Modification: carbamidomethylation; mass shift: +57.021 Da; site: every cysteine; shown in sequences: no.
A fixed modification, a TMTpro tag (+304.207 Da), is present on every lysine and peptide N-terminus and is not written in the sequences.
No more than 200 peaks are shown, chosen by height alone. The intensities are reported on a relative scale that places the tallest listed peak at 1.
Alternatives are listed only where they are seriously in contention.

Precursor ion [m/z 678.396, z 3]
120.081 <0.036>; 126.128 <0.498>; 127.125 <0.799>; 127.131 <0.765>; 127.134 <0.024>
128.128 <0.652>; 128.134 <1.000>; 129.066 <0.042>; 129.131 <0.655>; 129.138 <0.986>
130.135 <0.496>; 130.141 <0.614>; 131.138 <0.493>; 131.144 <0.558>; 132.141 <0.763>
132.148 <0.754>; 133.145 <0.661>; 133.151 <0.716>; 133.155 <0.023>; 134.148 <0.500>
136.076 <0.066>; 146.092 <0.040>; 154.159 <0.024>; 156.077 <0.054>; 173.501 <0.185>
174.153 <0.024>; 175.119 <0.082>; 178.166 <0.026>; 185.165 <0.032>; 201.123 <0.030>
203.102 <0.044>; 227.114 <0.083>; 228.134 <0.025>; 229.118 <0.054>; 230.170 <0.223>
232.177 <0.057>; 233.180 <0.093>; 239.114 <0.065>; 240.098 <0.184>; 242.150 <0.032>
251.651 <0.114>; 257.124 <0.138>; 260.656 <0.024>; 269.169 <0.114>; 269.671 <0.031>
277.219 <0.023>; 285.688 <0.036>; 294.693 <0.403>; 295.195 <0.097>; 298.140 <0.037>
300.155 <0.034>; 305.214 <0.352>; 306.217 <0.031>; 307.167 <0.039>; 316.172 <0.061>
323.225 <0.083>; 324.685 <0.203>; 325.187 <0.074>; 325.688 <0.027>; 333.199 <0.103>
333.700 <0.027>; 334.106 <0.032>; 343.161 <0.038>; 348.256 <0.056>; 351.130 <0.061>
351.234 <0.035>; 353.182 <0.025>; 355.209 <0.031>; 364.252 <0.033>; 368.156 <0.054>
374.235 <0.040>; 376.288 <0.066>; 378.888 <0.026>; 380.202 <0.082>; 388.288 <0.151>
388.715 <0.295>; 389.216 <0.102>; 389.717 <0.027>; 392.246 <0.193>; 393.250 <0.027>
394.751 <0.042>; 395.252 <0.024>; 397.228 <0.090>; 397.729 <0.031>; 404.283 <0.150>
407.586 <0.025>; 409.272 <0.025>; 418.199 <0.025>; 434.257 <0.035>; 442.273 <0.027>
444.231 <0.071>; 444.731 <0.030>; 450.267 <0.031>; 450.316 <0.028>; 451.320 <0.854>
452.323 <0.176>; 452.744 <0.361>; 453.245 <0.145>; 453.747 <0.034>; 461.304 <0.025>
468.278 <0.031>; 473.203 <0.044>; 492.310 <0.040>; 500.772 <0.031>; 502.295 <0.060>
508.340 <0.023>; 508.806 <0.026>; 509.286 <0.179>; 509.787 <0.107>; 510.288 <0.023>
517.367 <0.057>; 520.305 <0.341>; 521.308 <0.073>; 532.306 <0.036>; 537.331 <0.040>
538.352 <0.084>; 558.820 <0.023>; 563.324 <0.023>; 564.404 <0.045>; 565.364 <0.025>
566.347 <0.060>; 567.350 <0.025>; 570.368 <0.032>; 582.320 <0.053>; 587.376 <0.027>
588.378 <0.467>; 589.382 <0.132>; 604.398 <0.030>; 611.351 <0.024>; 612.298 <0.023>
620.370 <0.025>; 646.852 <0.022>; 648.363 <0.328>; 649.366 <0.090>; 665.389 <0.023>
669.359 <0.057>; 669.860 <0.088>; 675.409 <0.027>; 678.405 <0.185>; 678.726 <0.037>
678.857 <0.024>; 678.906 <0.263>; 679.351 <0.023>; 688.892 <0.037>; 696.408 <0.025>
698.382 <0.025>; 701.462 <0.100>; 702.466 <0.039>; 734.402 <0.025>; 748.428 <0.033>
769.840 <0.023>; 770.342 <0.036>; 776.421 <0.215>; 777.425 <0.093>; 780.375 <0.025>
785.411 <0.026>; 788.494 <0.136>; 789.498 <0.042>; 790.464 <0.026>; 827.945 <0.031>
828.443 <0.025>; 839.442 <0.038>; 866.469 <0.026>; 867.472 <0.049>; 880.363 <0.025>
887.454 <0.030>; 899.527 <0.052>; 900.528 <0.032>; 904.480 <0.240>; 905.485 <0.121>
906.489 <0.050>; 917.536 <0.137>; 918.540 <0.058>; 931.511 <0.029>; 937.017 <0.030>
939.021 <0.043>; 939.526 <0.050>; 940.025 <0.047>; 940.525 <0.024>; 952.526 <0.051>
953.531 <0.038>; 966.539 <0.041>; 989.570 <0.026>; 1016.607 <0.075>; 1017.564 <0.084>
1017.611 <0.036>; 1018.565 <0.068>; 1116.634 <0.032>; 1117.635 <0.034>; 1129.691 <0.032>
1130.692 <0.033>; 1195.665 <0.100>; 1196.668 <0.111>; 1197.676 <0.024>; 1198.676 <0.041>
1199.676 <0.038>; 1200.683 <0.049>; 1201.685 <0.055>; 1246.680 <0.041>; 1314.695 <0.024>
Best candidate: SQQQQLVESLHK (prob. 99%)
PTMs: only the fixed ones; Molecular formula: C76[13C]14H151N21[15N]4O27; Monoisotopic mass: 2032.1562 Da; Explained intensity: 69%; Bond coverage: 11 of 11; Source protein: Nuclear pore complex protein Nup54 (Nup54, P70582); Position in protein: 207-218; Taxon: Rattus norvegicus; Neutral mass: 2032.166 Da
Matched peaks:
m/z 126.13: reporter
m/z 127.13: reporter
m/z 127.13: reporter
m/z 127.13: reporter
m/z 128.13: reporter
m/z 128.13: reporter
m/z 129.13: reporter
m/z 129.14: reporter
m/z 130.14: reporter
m/z 130.14: reporter
m/z 131.14: reporter
m/z 131.14: reporter
m/z 132.14: reporter
m/z 132.15: reporter
m/z 133.15: reporter
m/z 133.15: reporter
m/z 133.16: reporter
m/z 134.15: reporter
m/z 201.12: internal SL
m/z 229.12: internal VE
m/z 242.15: internal QL
m/z 257.12: internal QQ
m/z 294.69: y2²⁺
m/z 295.20: y2²⁺ 13C
m/z 305.21: tag ion
m/z 306.22: tag ion 13C
m/z 351.23: y3²⁺
m/z 364.25: a1
m/z 392.25: b1
m/z 393.25: b1 13C
m/z 394.75: y4²⁺
m/z 395.25: y4²⁺ 13C
m/z 450.27: y5-H2O²⁺
m/z 451.32: y1
m/z 452.32: y1 13C
m/z 492.31: a2
m/z 502.30: b2-H2O
m/z 508.81: y6²⁺
m/z 520.31: b2
m/z 521.31: b2 13C
m/z 570.37: y2-H2O
m/z 588.38: y2
m/z 589.38: y2 13C
m/z 620.37: a3
m/z 648.36: b3
m/z 649.37: b3 13C
m/z 701.46: y3
m/z 702.47: y3 13C
m/z 748.43: y10-H2O²⁺
m/z 776.42: b4
m/z 777.43: b4 13C
m/z 788.49: y4
m/z 789.50: y4 13C
m/z 887.45: b5-NH3
m/z 899.53: y5-H2O
m/z 900.53: y5-H2O 13C
m/z 904.48: b5
m/z 905.49: b5 13C
m/z 906.49: b5 13C2
m/z 917.54: y5
m/z 918.54: y5 13C
m/z 989.57: a6
m/z 1016.61: y6
m/z 1017.56: b6
m/z 1017.61: y6 13C
m/z 1018.57: b6 13C
m/z 1116.63: b7
m/z 1117.64: b7 13C
m/z 1129.69: y7
m/z 1130.69: y7 13C
m/z 1314.70: b9-H2O

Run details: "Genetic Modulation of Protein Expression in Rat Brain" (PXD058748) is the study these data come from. Material from Rattus norvegicus was analysed. Sample conditions: material: whole brain. The proteins had been digested by trypsin. The spectra come from Orbitrap Fusion, and fragmentation was by HCD.